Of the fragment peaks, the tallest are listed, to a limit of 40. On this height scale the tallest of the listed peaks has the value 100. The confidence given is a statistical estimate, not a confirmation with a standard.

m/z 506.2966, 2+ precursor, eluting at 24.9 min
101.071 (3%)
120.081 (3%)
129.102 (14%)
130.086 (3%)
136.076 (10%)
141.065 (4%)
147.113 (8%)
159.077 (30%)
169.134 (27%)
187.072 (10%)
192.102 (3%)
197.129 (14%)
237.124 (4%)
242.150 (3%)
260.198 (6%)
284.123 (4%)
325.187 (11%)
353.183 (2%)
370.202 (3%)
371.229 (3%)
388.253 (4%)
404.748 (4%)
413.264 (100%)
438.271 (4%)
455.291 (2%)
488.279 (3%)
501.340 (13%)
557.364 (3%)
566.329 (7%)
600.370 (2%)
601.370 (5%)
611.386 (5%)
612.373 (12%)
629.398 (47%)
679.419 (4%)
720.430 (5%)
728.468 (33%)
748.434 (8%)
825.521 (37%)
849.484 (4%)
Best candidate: DAPVQLQLK
Estimated probability: 0.99
Explained intensity: 86%
Bond coverage: 7 of 8
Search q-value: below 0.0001
Source protein: Flavin reductase domain protein FMN-binding protein (Celly_3163, F0RE25)
Species: Cellulophaga lytica
Neutral mass: 1010.579 Da
Peak assignments: 101.071 Imm-Q; 129.102 y(1)-18; 130.086 y(1)-17; 147.113 y(1); 159.077 a(2); 169.134 internal PV-28; 187.072 b(2); 197.129 internal PV; 242.150 internal QL; 260.198 y(2); 284.123 b(3); 325.187 internal PVQ; 371.229 y(3)-17; 388.253 y(3); 404.748 y(7)-17(2+); 413.264 y(7)(2+); 438.271 internal PVQL; 501.340 y(4); 566.329 internal PVQLQ; 612.373 y(5)-17; 629.398 y(5); 679.419 internal PVQLQL; 728.468 y(6); 825.521 y(7)

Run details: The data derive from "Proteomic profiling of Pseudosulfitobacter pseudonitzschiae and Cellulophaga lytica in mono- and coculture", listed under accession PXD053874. The study covers Cellulophaga lytica and Pseudosulfitobacter pseudonitzschiae. Sample conditions: material: cells from agar colonies; medium: RMAR agar (1.2% agar). Proteolytic enzyme: trypsin. Note that the data were acquired on Orbitrap Exploris 480 with HCD fragmentation.